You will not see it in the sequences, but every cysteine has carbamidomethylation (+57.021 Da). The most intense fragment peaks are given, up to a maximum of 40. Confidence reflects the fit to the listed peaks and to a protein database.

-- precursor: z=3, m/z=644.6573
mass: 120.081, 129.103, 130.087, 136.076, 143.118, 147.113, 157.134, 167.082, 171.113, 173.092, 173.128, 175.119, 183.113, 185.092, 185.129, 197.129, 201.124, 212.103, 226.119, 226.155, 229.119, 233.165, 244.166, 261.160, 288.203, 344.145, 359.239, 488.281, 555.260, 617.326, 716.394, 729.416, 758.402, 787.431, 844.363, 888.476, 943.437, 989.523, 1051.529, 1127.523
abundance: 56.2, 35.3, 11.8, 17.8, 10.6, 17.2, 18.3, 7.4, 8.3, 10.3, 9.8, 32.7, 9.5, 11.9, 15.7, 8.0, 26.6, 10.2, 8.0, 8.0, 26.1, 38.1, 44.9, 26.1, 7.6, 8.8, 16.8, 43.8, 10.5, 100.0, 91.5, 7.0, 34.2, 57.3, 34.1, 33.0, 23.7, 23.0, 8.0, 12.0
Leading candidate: LDDADKN[Deamidated]AVTTAVEEALR
Assignment confidence: 90%
Elemental formula: C80H134N22O33
Calculated mass: 1930.9484 Da
Intensity explained: 61%
Backbone bonds with an ion: 12 of 17
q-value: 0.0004
Observed mass: 1930.950 Da
Order not shown by the fragments: L1-D2, A4-A8
Assignments: int(AV-CO) 143.118, int(AL-CO) 157.134, int(AV) 171.113, int(TA) 173.092, y1 175.119, int(AL) 185.129, a2 201.124, b2 229.119, y2 288.203, b3 344.145, y3 359.239, y4 488.281, y5 617.326, y6 716.394, y7 787.431, b8 844.363, y8 888.476, b9 943.437, y9 989.523, b11-H2O 1127.523

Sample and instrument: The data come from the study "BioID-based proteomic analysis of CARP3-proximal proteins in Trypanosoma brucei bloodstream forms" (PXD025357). The biological material was derived from Trypanosoma brucei. Recorded for this sample: material: cells; time: bloodstream form. Enzyme: trypsin. The spectra were recorded on Q Exactive. Processing: isotope clusters collapsed and converted to charge 1; other peaks left as measured.